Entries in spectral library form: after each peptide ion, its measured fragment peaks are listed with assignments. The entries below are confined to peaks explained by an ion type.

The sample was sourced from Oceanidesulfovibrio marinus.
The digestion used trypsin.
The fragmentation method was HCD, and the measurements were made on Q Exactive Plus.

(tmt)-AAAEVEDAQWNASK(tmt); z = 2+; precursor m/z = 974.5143
(230.170,1000) <cleaved tag>
(273.212,192) <a1>
(301.207,513) <b1>
(344.248,96) <a2>
(372.244,478) <b2>
(376.275,628) <y1>
(415.284,75) <a3>
(443.281,381) <b3>
(463.307,516) <y2>
(534.344,324) <y3>
(544.328,96) <a4>
(572.323,772) <b4>
(648.387,441) <y4>
(671.392,457) <b5>
(800.434,334) <b6>
(834.465,397) <y5>
(915.461,879) <b7>
(945.493,64) <y6-17>
(962.526,171) <y6>
(965.507,436) <precursor-18^2>
(966.003,697) <precursor-17^2>
(986.498,233) <b8>
(1033.562,704) <y7>
(1114.557,293) <b9>
(1148.589,225) <y8>
(1277.631,317) <y9>
(1300.629,97) <b10>
(1376.698,231) <y10>
(1414.677,152) <b11>
(1485.713,122) <b12>
(1505.736,128) <y11>
(1572.744,73) <b13>
(1576.774,121) <y12>
(1647.814,142) <y13>
ID confidence: 0.99

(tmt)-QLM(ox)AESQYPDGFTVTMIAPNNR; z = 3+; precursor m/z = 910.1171
(101.071,50) <imm. Q>
(102.055,73) <imm. E>
(120.081,99) <imm. F>
(136.075,631) <imm. Y>
(175.119,154) <y1>
(185.092,47) <internal-PD-28>
(198.087,50) <internal-SQ-18>
(201.087,97) <internal-AE>
(201.123,45) <internal-TV>
(213.087,159) <internal-PD>
(216.098,140) <internal-SQ>
(230.170,154) <cleaved tag>
(270.108,334) <internal-PDG>
(288.118,48) <internal-AES>
(358.227,84) <b1>
(389.181,325) <internal-QYP>
(417.176,135) <internal-PDGF>
(471.312,99) <b2>
(483.231,119) <y4-17>
(500.257,1000) <y4>
(518.223,101) <internal-PDGFT>
(554.266,53) <y5-17>
(571.293,815) <y5>
(618.347,206) <b3>
(684.377,396) <y6>
(689.384,132) <b4>
(754.426,50) <b5-64>
(766.880,47) <y14^2>
(815.418,215) <y7>
(818.427,250) <b5>
(905.459,115) <b6>
(916.465,480) <y8>
(969.520,87) <b7-64>
(1015.527,211) <y9>
(1033.516,408) <b7>
(1116.580,197) <y10>
(1132.582,119) <b8-64>
(1168.583,68) <a8>
(1196.580,659) <b8>
(1320.670,55) <y12>
(1532.751,189) <y14>
ID confidence: 0.99